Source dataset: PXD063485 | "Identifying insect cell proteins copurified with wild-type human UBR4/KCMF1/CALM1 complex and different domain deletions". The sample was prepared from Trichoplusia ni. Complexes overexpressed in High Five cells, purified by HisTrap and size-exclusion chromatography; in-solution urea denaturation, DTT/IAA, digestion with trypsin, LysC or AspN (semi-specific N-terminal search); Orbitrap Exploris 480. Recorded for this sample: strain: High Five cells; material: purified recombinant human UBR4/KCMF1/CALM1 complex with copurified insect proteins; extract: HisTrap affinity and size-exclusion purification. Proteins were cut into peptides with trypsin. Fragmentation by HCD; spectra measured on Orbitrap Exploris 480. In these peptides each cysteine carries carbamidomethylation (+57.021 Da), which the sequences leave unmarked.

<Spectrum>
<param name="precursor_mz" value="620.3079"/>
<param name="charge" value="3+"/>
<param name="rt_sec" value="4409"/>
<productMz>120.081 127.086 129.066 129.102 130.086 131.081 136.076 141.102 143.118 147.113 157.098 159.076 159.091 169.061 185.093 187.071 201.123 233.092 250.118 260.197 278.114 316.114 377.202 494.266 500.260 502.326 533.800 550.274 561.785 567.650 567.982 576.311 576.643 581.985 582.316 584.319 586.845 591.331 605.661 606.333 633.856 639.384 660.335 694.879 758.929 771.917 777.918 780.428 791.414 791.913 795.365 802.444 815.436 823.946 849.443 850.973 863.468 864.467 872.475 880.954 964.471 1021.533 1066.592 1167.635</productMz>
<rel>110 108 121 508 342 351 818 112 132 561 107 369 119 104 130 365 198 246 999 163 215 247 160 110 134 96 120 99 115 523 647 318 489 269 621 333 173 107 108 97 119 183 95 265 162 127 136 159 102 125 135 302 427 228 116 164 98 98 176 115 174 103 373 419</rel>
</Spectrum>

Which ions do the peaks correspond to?
250.12 a2, 136.08 imm. Y, 147.11 y1, 129.10 y1-18, 1167.64 y10, 1066.59 y9, 130.09 y1-17, 584.32 y10^2, 316.11 int(GEE), 278.11 b2, 639.38 y5, 260.20 y2, 791.91 y14^2 isotope, 533.80 y9^2, 633.86 y11^2, 791.41 y14^2, 502.33 y4

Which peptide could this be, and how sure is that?
1) NYGEEVTGEQLHEILK	0.99

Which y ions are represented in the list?
y1, y2, y4, y5, y9, y10, y11 and y14.

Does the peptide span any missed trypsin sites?
No site was missed.